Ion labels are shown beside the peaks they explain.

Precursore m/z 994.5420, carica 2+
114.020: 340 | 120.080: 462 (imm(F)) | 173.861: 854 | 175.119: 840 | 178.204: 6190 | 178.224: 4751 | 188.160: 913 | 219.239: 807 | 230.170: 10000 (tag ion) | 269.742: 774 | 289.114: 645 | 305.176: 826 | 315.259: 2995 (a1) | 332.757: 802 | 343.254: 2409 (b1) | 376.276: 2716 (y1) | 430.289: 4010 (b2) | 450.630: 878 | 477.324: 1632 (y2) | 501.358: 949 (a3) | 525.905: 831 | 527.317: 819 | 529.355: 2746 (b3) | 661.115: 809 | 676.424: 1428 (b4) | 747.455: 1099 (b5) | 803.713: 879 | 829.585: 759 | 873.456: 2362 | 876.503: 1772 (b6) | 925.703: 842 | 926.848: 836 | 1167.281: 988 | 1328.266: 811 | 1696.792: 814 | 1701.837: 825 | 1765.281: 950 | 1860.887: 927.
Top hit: (+229.16)-LSVFAETYENQTK(+229.16) (99%)
Formula: C84[13C]8H144N18[15N]2O28
Species: Mus musculus
Measured neutral mass: 1987.069 Da
Order taken from the database: T7-Q11

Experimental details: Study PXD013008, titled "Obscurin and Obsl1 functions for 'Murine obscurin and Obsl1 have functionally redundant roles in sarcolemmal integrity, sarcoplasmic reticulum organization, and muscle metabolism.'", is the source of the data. Sample organism: Mus musculus. Conditions of this sample: run type: fraction series; material: tibialis anterior muscle. The proteins were cleaved with trypsin. MS instrument: LTQ Orbitrap Elite | fragmentation: HCD.